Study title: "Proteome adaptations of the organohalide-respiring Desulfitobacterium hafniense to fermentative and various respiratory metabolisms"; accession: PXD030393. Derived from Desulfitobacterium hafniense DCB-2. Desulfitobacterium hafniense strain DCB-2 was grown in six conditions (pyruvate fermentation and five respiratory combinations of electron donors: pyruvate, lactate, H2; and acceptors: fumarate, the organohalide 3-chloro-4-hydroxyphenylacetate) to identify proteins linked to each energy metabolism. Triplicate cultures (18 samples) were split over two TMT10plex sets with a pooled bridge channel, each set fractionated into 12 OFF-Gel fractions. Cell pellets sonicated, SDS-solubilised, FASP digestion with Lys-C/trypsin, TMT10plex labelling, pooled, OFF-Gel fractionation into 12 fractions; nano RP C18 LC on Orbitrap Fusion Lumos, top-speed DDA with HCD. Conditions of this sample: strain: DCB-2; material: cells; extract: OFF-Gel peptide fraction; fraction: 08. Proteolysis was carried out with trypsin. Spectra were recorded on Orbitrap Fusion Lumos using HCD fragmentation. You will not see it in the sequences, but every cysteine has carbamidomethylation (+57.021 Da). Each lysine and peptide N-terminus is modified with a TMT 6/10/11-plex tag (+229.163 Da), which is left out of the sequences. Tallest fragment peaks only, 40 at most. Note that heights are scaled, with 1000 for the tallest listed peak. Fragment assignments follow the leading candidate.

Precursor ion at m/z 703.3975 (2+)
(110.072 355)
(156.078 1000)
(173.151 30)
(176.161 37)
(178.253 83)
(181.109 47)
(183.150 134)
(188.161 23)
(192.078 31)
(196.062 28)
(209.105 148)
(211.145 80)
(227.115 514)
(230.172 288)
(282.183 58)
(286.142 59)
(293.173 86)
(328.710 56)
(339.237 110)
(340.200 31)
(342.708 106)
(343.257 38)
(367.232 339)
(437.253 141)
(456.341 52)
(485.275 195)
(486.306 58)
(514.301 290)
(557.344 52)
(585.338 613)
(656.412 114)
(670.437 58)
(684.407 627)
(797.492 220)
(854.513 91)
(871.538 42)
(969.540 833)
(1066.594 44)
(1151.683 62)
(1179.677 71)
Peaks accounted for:
156.078  y1+
969.540  b7+
684.407  b4+
585.338  b3+
227.115  y2+
110.072  imm. H
367.232  b1+
514.301  b2+
230.172  tag ion
797.492  b5+
485.275  b7++
209.105  y2-H2O+
437.253  y4+
183.150  internal PI-CO
656.412  a4+
339.237  a1+
854.513  b6+
211.145  internal PI
1179.677  b9+
1151.683  a9+
286.142  internal IGD
486.306  a2+
282.183  internal PIA
557.344  a3+
1066.594  b8+
340.200  y3+
ID: HFAVIGDPIAH
Probability correct: 0.99
Modifications: only the fixed ones
Theoretical neutral mass: 1404.7717 Da
Mass error: +6.2 ppm
Cleavages seen: 10 of 10
Residues whose order the peaks leave open: none